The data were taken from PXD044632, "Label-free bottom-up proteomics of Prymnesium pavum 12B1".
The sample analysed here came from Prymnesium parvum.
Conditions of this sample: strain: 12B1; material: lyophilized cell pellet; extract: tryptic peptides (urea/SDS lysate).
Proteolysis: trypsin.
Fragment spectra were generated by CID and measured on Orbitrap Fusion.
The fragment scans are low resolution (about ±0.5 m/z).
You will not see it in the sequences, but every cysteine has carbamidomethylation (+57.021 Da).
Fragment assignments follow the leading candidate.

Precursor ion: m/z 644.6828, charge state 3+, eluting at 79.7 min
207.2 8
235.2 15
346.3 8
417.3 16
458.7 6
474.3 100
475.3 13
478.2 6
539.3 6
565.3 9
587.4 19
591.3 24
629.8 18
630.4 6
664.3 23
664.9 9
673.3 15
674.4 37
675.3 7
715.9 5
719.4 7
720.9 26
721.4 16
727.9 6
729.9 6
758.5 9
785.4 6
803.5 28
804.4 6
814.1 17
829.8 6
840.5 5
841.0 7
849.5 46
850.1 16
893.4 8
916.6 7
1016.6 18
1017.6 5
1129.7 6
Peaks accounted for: 474.3 -> y_5 | 849.5 -> y_17^2 | 674.4 -> y_7 | 803.5 -> y_8 | 720.9 -> b_14-H2O^2 | 591.3 -> b_6 | 664.3 -> b_13-H2O^2 | 587.4 -> y_6 | 629.8 -> b_12^2 | 1016.6 -> b_10 | 814.1 -> y_16^2 | 417.3 -> y_4 | 673.3 -> b_13^2 | 235.2 -> b_2 | 475.3 -> y_5+i | 758.5 -> b_15^2 | 565.3 -> b_11^2 | 207.2 -> a_2 | 893.4 -> b_18^2 | 346.3 -> y_3 | 675.3 -> y_7+i | 719.4 -> b_7 | 916.6 -> y_9 | 729.9 -> b_14^2 | 804.4 -> y_8+i | 1129.7 -> b_11 | 727.9 -> y_14^2 | 478.2 -> b_5 | 458.7 -> y_9^2 | 840.5 -> y_17-H2O^2 | 1017.6 -> b_10+i
Call: YAAGDIKPTVIESIGAAQK
Probability correct: 99%
Matched intensity: 87%
Backbone bonds with an ion: 13 of 18
Protein's organism: Prymnesium parvum
Order not fixed by the main ion series: Y1-A2, G4-D5, P8-V10, A17-Q18